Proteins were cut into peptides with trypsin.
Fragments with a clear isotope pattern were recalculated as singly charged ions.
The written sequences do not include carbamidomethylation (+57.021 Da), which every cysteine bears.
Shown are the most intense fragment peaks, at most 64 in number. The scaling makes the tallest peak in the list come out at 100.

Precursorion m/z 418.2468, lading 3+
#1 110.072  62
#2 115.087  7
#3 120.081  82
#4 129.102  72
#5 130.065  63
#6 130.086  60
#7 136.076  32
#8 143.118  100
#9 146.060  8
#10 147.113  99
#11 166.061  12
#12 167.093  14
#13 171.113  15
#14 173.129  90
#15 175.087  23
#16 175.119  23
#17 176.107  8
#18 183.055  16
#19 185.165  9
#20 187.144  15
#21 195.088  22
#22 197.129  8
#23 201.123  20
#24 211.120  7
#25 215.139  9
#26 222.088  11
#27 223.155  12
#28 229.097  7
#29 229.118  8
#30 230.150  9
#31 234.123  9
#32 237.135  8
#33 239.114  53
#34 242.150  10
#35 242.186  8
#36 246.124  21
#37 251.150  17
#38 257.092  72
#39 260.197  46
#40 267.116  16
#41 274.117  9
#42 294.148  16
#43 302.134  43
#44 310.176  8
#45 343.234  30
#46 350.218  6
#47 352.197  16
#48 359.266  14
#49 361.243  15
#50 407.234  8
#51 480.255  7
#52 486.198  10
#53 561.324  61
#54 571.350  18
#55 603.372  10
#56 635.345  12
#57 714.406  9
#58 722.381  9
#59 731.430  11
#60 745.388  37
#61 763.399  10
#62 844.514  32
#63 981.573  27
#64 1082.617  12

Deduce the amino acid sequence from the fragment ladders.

The precursor's neutral mass is 1251.719 Da, given m/z 418.2468 and charge 3+.

y series, read from the C-terminus, starting from water plus a proton (19.018):
y1 147.113: +128.095 = K
y2 260.197: +113.084 = L/I
y3 361.243: +101.046 = T
y5 603.372: +242.129 = a mass that would fit E + L/I, or K + N
y6 731.430: +128.058 = Q
y7 844.514: +113.084 = L/I
y8 981.573: +137.059 = H
y9 1082.617: +101.044 = T
Step from the last y ion to MH+: 170.11 = a mass that would fit A + V, or G + L/I

Putting the steps together: <170.11>THLQ<242.129>TLK. This is not a full sequence. L is written for L/I.

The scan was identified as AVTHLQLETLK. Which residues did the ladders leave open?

AV weighs 170.106, for the gap of 170.11.
LE weighs 242.127, for the gap of 242.129.
Whole peptide: calculated 1251.719 Da, measured 1251.719.

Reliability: very strong, 99%
Peaks accounted for: y1 = 147.11; y2 = 260.20; y3 = 361.24; y5 = 603.37; y6 = 731.43; y7 = 844.51; y8 = 981.57; y9 = 1082.62; b2 = 171.11; y1-H2O = 129.10; y1-NH3 = 130.09; y2-H2O = 242.19; y3-H2O = 343.23; y4-NH3++ = 237.14; y6-NH3 = 714.41; a2 = 143.12; internal THL = 352.20; internal THLQ = 480.26; immonium H = 110.07